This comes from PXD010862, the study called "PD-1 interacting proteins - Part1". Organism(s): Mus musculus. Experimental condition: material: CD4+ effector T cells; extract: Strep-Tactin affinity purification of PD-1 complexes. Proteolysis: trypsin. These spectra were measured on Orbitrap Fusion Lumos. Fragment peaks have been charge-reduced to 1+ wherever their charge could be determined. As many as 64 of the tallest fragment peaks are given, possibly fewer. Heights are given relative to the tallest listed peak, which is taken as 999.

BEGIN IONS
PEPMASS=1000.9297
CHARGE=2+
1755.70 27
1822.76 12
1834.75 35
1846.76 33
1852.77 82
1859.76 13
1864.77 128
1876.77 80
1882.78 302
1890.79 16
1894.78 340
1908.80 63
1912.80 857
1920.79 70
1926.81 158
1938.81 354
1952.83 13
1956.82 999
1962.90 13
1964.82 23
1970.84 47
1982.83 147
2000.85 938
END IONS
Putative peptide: no reliable match